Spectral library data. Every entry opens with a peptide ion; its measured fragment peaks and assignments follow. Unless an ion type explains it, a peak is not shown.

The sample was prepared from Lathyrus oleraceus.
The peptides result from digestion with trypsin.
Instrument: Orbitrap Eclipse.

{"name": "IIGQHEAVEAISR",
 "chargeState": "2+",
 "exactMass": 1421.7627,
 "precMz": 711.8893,
 "ms2": {"175.119": [46, "y(1)"], "199.181": [33, "a(2)"], "227.175": [19, "b(2)"], "299.172": [11, "internal IGQ"], "323.145": [10, "internal GQH"], "446.273": [19, "y(4)"], "506.266": [73, "y(9)^2"], "521.320": [13, "a(5)"], "549.317": [10, "b(5)"], "561.290": [10, "y(10)-18^2"], "575.317": [19, "y(5)"], "598.806": [100, "y(11)^2"], "655.347": [53, "y(12)^2"], "674.383": [24, "y(6)"], "678.360": [12, "b(6)"], "702.883": [16, "prec-18^2"], "745.422": [66, "y(7)"], "749.395": [13, "b(7)"], "874.463": [84, "y(8)"], "1011.523": [71, "y(9)"], "1196.598": [49, "y(11)"]}}
Match confidence: very high